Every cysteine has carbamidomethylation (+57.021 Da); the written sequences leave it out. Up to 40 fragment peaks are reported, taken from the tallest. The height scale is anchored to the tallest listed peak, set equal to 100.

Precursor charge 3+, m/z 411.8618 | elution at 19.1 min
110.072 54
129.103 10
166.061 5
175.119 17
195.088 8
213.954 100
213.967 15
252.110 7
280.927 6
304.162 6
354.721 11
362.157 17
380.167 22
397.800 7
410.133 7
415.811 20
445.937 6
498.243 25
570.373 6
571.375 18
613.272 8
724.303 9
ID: HNQLQDGHER 0.99
Modified residues: none | Monoisotopic mass: 1232.5646 Da | Share of listed intensity explained: 45% | Cleavages seen: 6 of 9 | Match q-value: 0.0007 | Protein: SWI/SNF-related matrix-associated actin-dependent regulator of chromatin subfamily D member 2 (SMARCD2, Q92925) | Protein's organism: Homo sapiens | Measured neutral mass: 1232.564 Da | Order taken from the database: H1-N2, L4-Q5, G7-H8
Interpreted peaks: imm. H 110.072 | y1 175.119 | int. GH 195.088 | b2 252.110 | y2 304.162 | b3-H2O 362.157 | b3 380.167 | y4 498.243 | y5 613.272 | y6-NH3 724.303

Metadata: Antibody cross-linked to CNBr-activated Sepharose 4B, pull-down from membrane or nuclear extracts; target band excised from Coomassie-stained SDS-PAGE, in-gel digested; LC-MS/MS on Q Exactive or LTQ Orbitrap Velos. The sample: material: SDS-PAGE gel band of immunoprecipitate; treatment: immunoprecipitation with monoclonal antibody; extract: antibody pull-down, in-gel digest. The protease here was trypsin. Ion dissociation was performed by HCD.